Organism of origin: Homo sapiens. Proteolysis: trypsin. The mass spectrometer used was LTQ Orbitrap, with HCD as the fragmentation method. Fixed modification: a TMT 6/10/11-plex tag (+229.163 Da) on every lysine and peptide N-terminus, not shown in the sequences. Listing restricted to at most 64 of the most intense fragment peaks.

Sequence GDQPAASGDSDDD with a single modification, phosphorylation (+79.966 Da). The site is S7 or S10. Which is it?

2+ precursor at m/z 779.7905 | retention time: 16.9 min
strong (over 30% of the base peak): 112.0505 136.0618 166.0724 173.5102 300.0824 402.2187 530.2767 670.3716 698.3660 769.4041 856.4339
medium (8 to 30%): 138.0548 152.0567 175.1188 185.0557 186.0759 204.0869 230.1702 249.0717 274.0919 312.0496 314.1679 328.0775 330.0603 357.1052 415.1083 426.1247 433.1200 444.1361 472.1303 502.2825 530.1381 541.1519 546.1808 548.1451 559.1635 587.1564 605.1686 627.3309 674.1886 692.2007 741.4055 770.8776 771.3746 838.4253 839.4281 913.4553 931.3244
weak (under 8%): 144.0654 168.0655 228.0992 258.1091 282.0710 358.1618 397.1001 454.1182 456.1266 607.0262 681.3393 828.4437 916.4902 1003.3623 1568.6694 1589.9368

Ion(s) b7 at 856.4339 and b8 at 913.4553: match for S10, no match for S7. The location is S10: GDQPAASGDS(ph)DDD.

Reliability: 0.99
Explained peaks:
230.1702	tag ion
249.0717	y2
402.2187	b2
433.1200	y4-H3PO4
502.2825	a3
530.2767	b3
548.1451	y5-H3PO4
605.1686	y6-H3PO4
627.3309	b4
670.3716	a5
681.3393	b5-NH3
692.2007	y7-H3PO4
698.3660	b5
741.4055	a6
769.4041	b6
828.4437	a7
838.4253	b7-H2O
839.4281	b7-H2O 13C
856.4339	b7
913.4553	b8
931.3244	y10-H3PO4